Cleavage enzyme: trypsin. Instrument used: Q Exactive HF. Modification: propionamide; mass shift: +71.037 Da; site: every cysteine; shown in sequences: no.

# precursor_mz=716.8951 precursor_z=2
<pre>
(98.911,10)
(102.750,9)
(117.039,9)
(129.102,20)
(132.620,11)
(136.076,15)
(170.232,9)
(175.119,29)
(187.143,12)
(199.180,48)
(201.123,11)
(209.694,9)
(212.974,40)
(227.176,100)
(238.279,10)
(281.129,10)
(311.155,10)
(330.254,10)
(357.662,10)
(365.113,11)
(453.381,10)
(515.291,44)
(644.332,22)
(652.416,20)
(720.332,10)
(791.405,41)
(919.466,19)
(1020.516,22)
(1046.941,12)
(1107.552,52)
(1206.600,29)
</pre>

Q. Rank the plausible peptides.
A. ILVSTQFEPTAAR
Certainty: 99%

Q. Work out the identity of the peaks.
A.
175.119	y1
199.180	a2
227.176	b2
515.291	y5
644.332	y6
791.405	y7
919.466	y8
1020.516	y9
1107.552	y10
1206.600	y11

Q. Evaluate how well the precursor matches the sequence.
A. The m/z should be 716.8934 in theory, so the error is +2.4 ppm.

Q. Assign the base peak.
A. m/z 227.176 is labelled b2, which refers to the first 2 residues (IL), charge 1+.

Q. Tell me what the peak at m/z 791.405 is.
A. m/z 791.405 is identified as y7, representing the last 7 residues (FEPTAAR), charge 1+.

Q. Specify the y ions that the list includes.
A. y1, y5, y6, y7, y8, y9, y10 and y11.